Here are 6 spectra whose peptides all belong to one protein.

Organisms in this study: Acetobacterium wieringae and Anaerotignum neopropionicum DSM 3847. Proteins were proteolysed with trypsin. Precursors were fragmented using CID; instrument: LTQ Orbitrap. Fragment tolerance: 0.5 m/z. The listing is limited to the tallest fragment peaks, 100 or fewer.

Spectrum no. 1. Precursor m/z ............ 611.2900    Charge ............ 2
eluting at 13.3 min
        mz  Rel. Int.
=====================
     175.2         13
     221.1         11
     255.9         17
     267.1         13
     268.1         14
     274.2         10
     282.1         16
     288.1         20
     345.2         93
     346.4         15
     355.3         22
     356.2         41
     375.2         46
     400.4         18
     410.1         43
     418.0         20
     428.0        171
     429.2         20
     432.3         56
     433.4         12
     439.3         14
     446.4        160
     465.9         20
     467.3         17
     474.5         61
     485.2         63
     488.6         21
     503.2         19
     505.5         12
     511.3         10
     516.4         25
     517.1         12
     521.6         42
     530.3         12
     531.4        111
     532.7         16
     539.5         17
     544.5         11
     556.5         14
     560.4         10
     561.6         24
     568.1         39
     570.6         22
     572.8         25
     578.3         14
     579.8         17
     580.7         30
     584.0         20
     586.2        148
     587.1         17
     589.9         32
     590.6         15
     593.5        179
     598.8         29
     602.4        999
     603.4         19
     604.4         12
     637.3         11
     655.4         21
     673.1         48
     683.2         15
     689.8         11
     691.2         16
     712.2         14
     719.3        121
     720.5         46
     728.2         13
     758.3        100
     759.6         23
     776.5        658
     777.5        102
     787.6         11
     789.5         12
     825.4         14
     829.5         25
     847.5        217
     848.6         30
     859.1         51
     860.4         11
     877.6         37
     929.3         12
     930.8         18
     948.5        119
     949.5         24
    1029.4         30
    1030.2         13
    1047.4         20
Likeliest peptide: SGETAGTSGEGLR
Probability: 99%
Competing matches: none in contention
Fragment assignments:
* 602.4 = precursor-18^2
* 776.5 = y8
* 847.5 = y9
* 428.0 = b5-18
* 446.4 = b5
* 586.2 = b7-18
* 719.3 = y7
* 948.5 = y10
* 531.4 = y5
* 777.5 = y8 M+1
* 345.2 = y3
* 485.2 = b6-18
* 474.5 = y4
* 375.2 = b4
* 568.1 = y12^2
* 877.6 = b10
* 848.6 = y9 M+1
* 1029.4 = b12-18
* 829.5 = y9-18
* 949.5 = y10 M+1
* 759.6 = y8-17
* 1047.4 = b12
* 429.2 = b5-18 M+1
* 587.1 = b7-18 M+1
* 1030.2 = b12-18 M+1

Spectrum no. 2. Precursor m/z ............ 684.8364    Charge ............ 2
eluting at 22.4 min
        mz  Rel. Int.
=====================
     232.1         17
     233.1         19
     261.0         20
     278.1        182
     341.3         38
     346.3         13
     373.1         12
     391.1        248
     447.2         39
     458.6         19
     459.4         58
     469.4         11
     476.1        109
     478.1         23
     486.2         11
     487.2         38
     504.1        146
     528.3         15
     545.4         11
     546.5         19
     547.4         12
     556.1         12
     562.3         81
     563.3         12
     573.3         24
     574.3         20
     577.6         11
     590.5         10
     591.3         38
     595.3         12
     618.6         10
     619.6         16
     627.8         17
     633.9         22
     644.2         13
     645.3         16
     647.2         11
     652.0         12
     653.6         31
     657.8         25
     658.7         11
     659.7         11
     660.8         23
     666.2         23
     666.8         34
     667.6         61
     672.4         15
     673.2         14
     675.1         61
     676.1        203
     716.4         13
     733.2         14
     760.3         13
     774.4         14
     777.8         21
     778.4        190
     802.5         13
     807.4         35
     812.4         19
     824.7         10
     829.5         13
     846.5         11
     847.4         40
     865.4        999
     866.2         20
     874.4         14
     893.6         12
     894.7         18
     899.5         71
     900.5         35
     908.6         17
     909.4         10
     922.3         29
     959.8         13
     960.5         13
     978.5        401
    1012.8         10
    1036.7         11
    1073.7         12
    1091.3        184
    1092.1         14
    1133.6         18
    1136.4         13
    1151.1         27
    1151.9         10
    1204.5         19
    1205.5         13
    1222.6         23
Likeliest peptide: YNLISSEDTQAK
Probability: 99%
Competing matches: none in contention
Fragment assignments:
* 865.4 = y8
* 978.5 = y9
* 391.1 = b3
* 676.1 = precursor-18^2
* 778.4 = y7
* 1091.3 = y10
* 278.1 = b2
* 504.1 = b4
* 476.1 = a4
* 562.3 = y5
* 847.4 = y8-18
* 447.2 = y4
* 487.2 = b4-17
* 591.3 = b5
* 807.4 = b7
* 922.3 = b8
* 573.3 = b5-18
* 1222.6 = b11
* 563.3 = y5 M+1

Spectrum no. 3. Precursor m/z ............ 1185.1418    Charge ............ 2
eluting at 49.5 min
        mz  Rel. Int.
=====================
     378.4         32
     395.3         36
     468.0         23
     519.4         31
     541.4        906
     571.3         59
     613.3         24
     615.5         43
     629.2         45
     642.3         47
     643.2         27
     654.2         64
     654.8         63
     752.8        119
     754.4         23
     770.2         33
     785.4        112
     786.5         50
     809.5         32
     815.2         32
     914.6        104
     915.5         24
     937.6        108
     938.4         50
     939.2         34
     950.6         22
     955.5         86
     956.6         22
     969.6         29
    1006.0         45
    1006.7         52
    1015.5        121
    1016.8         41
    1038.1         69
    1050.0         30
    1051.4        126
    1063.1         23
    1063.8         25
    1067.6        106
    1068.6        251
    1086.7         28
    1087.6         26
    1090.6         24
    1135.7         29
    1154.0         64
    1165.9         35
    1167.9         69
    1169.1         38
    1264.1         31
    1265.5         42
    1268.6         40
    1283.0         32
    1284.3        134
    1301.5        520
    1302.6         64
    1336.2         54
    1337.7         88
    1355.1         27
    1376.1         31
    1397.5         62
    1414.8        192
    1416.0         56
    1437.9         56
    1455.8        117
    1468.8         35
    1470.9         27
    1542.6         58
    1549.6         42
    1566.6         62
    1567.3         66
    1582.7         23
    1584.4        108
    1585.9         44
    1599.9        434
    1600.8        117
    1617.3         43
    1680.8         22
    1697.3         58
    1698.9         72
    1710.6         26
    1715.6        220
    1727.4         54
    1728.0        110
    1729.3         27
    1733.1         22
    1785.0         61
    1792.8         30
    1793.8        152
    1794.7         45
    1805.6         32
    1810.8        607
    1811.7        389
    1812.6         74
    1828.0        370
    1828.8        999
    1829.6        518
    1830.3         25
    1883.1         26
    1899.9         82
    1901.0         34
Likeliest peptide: NLIEATQGQINTATEMIPIALK
Probability: 99%
Competing matches: none in contention
Fragment assignments:
* 1828.8 = b17 or y17
* 541.4 = y5 or b5
* 1810.8 = b17-18
* 1301.5 = y12
* 1599.9 = y15
* 1811.7 = b17-18 M+1
* 1068.6 = b10
* 1715.6 = b16
* 1414.8 = y13
* 1051.4 = b10-17
* 1015.5 = y9
* 1455.8 = b14
* 1600.8 = y15 M+1
* 785.4 = y7
* 1728.0 = y16
* 937.6 = b9-18
* 914.6 = y8
* 1337.7 = b13-17
* 955.5 = b9
* 1899.9 = y18
* 1698.9 = b16-17
* 1302.6 = y12 M+1
* 786.5 = y7 M+1
* 642.3 = b6
* 1265.5 = b12-18
* 1901.0 = y18 M+1
* 809.5 = b8-18
* 1086.7 = y10
* 915.5 = y8 M+1
* 1582.7 = y15-17
* 956.6 = b9 M+1
* 950.6 = y18^2

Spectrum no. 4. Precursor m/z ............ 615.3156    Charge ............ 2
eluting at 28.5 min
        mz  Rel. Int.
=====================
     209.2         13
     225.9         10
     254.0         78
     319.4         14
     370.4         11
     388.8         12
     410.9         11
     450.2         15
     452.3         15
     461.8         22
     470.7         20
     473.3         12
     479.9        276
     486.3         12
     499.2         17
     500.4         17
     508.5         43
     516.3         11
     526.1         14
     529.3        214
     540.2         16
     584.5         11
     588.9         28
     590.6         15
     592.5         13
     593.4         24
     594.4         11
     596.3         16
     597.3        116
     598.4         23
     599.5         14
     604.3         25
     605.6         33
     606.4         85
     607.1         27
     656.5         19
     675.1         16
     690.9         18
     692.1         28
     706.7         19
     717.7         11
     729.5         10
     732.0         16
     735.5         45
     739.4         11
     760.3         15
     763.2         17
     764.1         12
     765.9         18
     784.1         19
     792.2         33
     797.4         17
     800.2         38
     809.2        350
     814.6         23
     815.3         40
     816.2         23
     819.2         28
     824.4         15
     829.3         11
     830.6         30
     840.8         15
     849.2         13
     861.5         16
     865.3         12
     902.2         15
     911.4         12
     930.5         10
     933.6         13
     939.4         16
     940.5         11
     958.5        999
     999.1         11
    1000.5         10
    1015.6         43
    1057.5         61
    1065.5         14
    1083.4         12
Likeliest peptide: ATVPTWTYYK
Probability: 99%
Competing matches: none in contention
Fragment assignments:
* 958.5 = y7
* 479.9 = y7^2
* 529.3 = y8^2
* 606.4 = precursor-18^2
* 254.0 = b3-18
* 1057.5 = y8

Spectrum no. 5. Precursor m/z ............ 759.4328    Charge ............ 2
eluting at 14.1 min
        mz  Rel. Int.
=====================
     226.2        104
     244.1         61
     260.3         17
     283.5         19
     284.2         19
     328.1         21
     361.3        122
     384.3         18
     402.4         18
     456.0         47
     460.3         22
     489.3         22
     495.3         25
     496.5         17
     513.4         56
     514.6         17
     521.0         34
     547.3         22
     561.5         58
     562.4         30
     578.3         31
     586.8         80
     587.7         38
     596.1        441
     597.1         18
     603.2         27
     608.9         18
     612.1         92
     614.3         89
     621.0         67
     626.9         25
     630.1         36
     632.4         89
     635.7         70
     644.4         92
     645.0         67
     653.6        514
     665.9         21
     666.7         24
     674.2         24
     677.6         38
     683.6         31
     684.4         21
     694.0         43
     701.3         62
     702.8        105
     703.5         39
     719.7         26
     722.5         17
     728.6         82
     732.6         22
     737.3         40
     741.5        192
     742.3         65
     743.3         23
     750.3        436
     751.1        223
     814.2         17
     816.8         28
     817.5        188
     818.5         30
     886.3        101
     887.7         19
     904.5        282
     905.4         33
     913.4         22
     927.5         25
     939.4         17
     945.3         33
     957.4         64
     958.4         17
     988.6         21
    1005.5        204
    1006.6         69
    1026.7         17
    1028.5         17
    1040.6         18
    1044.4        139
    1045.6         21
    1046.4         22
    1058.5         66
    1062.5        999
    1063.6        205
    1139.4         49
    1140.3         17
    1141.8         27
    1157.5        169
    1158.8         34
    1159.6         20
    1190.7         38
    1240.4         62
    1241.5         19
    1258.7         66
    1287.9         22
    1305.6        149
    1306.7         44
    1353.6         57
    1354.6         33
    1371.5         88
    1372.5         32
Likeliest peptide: IVDKGTSGQATVTIK
Probability: 99%
Competing matches: none in contention
Fragment assignments:
* 1062.5 = y11
* 653.6 = y13^2
* 596.1 = y12^2 or b6-18
* 750.3 = precursor-18^2
* 904.5 = y9
* 1063.6 = y11 M+1
* 1005.5 = y10
* 741.5 = b8-17
* 817.5 = y8
* 1157.5 = b12
* 1305.6 = y13
* 1044.4 = y11-18
* 361.3 = y3
* 702.8 = y14^2
* 886.3 = b9
* 644.4 = y13-18^2
* 614.3 = b6
* 632.4 = y6
* 1371.5 = b14
* 586.8 = y12-18^2
* 1006.6 = y10 M+1
* 1058.5 = b11
* 1258.7 = b13
* 957.4 = b10
* 701.3 = b7
* 1353.6 = b14-18
* 1306.7 = y13 M+1
* 1190.7 = y12
* 905.4 = y9 M+1
* 1372.5 = b14 M+1
* 818.5 = y8 M+1
* 495.3 = b5-18
* 460.3 = y4
* 1045.6 = y11-18 M+1
* 328.1 = b3
* 939.4 = b10-18
* 958.4 = b10 M+1

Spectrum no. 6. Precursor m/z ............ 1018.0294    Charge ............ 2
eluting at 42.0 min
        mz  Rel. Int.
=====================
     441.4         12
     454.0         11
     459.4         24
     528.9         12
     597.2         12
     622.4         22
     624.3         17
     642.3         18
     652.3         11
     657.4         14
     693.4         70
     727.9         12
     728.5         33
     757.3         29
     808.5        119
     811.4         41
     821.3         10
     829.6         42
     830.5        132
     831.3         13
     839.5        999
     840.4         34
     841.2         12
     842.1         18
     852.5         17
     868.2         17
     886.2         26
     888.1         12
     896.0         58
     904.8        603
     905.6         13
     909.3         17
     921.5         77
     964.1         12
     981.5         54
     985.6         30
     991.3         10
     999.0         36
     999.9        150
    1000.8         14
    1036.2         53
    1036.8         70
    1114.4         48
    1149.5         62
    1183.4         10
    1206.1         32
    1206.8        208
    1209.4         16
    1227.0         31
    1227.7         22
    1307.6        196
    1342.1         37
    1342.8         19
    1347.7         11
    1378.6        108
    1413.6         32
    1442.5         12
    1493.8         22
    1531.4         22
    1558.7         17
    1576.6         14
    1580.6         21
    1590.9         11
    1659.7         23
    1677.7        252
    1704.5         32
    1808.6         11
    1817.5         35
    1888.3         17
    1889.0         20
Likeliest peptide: LLMPSDATGLDIDAYQLAK
Probability: 99%
Competing matches: none in contention
Fragment assignments:
* 839.5 = y16^2
* 904.8 = y17^2
* 1677.7 = y16
* 1206.8 = y11
* 1307.6 = y12
* 830.5 = y16-18^2
* 808.5 = y7
* 1378.6 = y13
* 921.5 = y8
* 693.4 = y6
* 1149.5 = y10
* 896.0 = y17-18^2
* 981.5 = b10-18
* 1114.4 = b11
* 811.4 = b8-18
* 728.5 = b7
* 1704.5 = b16
* 1413.6 = b14
* 886.2 = b9
* 459.4 = y4
* 1659.7 = y16-18
* 1227.7 = b12
* 622.4 = y5
* 1493.8 = y14
* 1580.6 = y15
* 1889.0 = b18

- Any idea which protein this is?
  Ig domain-containing protein (FXB42_07885, A0A5D0WN88, Acetobacterium wieringae).

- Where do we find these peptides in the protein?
  SGETAGTSGEGLR (157-169), YNLISSEDTQAK (881-892), ATVPTWTYYK (1000-1009), LLMPSDATGLDIDAYQLAK (1051-1069), NLIEATQGQINTATEMIPIALK (1105-1126), IVDKGTSGQATVTIK (1281-1295).

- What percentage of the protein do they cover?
  7% (91 of 1316 residues).